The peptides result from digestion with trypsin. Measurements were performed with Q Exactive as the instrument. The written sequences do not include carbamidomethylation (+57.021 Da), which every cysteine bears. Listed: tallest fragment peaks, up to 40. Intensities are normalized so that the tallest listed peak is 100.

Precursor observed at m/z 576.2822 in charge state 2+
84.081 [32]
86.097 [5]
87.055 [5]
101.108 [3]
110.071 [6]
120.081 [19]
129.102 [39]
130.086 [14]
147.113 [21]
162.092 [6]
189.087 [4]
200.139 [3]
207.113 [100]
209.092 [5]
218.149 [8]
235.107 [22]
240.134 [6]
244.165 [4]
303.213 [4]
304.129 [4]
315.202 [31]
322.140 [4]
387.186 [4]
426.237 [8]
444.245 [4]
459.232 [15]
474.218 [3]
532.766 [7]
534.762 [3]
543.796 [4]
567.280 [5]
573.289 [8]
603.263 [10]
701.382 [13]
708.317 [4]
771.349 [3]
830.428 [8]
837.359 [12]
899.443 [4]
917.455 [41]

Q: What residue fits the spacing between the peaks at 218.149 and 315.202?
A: Here the gap is 97.053, a match for proline (P) with its residue mass of 97.053.

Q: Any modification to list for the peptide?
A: Modifications to report: none.

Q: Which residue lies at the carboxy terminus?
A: Lysine, i.e. K.

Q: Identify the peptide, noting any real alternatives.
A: SFSEKEEPAK (confidence 99%)

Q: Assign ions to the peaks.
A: {"207.113": "a2", "917.455": "y8", "129.102": "y1-H2O", "84.081": "immonium K-NH3", "315.202": "y3", "235.107": "b2", "147.113": "y1", "120.081": "immonium F", "459.232": "y8^2", "130.086": "y1-NH3", "701.382": "y6", "837.359": "b7", "830.428": "y7", "426.237": "y4-H2O", "573.289": "y5", "218.149": "y2", "532.766": "y9^2", "567.280": "p-H2O^2", "708.317": "b6", "899.443": "y8-H2O", "444.245": "y4", "387.186": "internal EKE", "304.129": "b3-H2O", "322.140": "b3", "200.139": "y2-H2O", "474.218": "internal SEKE", "101.108": "immonium K"}

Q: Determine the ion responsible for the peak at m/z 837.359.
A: For m/z 837.359, the assignment is b7: the first 7 residues (SFSEKEE), charge 1+.

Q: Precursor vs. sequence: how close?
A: That is an error of -0.7 ppm, since the calculated m/z is 576.2826.

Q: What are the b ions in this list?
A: b2, b3, b6 and b7.

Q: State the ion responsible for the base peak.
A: m/z 207.113 is assigned as a2, that is, the first 2 residues (SF), charge 1+, minus CO.